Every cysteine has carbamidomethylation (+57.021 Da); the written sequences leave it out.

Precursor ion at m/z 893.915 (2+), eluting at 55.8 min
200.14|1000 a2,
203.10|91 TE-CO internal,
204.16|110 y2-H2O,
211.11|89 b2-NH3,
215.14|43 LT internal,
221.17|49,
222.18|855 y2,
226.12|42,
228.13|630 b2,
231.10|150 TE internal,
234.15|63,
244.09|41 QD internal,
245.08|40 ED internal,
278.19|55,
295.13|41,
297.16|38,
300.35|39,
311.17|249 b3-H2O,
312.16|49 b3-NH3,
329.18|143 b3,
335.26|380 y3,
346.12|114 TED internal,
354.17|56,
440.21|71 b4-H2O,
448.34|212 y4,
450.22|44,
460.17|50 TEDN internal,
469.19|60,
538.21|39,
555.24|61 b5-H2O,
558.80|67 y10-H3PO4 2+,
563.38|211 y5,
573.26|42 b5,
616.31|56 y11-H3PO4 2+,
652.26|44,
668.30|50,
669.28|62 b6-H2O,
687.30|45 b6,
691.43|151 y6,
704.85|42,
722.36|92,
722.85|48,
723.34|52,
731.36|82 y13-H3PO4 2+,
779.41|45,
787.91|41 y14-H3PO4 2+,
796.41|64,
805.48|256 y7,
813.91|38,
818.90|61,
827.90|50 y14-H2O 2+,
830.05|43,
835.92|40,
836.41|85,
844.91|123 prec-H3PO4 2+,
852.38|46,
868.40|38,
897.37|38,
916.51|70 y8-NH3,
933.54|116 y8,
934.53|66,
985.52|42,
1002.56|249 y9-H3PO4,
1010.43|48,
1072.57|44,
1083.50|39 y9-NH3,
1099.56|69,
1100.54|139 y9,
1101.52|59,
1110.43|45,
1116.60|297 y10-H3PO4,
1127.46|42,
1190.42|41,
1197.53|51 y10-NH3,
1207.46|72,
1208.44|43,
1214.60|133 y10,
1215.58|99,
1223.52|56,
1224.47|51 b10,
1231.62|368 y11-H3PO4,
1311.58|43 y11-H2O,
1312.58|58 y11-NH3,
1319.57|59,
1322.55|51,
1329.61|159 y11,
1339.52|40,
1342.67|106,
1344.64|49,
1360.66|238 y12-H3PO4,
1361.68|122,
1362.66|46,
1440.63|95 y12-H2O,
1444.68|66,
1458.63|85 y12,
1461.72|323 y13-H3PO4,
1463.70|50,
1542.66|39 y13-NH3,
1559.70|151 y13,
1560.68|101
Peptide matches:
  NLTEDNS[Phospho]QNQDLIAK[Label:2H(4)], probability 99%
Chemical formula: C69H112[2H]4N21O32P
Calculated mass: 1785.8084 Da
Share of listed intensity explained: 75%
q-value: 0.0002
Stretches of unproven order: N1-L2, A14-K15

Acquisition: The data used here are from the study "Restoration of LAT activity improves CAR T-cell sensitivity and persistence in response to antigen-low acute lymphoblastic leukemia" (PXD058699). Species of origin: Homo sapiens. The sample: strain: Jurkat (CD22BBz CAR clone) co-incubated with NALM6; material: cells; time: 15 min co-incubation; extract: phosphopeptides (TiO2 and Fe-NTA enrichment); fraction: high pH fraction 6. Enzyme: trypsin. The measurements used Q Exactive HF-X as the mass spectrometer and HCD for fragmentation.